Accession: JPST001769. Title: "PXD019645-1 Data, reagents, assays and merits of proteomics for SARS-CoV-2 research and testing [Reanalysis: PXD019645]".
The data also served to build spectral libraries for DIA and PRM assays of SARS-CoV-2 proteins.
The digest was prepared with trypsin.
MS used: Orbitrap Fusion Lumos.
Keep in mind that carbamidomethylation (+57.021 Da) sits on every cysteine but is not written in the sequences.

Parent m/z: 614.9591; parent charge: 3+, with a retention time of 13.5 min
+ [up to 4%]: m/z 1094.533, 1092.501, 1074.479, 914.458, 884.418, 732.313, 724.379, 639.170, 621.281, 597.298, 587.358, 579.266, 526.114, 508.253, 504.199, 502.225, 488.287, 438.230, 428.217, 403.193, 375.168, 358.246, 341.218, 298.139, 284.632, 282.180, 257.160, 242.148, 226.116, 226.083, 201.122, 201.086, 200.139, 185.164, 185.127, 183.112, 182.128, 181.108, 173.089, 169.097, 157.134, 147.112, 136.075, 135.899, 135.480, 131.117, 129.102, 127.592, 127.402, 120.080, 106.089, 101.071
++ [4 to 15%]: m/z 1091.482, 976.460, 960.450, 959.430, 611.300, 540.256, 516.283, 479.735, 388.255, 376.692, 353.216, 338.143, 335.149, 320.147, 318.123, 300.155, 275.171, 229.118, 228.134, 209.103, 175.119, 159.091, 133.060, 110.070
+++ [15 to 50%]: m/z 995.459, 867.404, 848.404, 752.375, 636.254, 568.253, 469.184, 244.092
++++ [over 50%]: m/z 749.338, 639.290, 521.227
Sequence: HAEMVAIDQVLDWCR [confident]
Mods: only the fixed ones | Chemical formula: C79H123N23O24S2 | Monoisotopic mass: 1841.8553 Da | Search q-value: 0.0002 | Precursor neutral mass: 1841.855 Da | Order not shown by the fragments: H1-A2
Interpreted peaks:
- 101.07: imm. Q
- 110.07: imm. H
- 157.13: AI-CO internal
- 159.09: imm. W
- 175.12: y1
- 181.11: a2
- 185.13: AI internal
- 200.14: QV-CO internal
- 201.09: AE internal
- 201.12: ID-CO internal
- 209.10: b2
- 228.13: QV internal
- 229.12: ID internal
- 244.09: DQ internal
- 284.63: b5(2+)
- 300.16: AID internal
- 318.12: y2-NH3
- 320.15: b6(2+)
- 335.15: y2
- 338.14: b3
- 341.22: QVL internal
- 375.17: y5(2+)
- 376.69: b7(2+)
- 469.18: b4
- 479.74: y7-H2O(2+)
- 504.20: y3-NH3
- 521.23: y3
- 540.26: a5
- 568.25: b5
- 621.28: b6-H2O
- 636.25: y4
- 639.29: b6
- 724.38: a7
- 732.31: y5-NH3
- 749.34: y5
- 752.38: b7
- 848.40: y6
- 867.40: b8
- 959.43: y7-NH3
- 976.46: y7
- 995.46: b9
- 1091.48: y8
- 1094.53: b10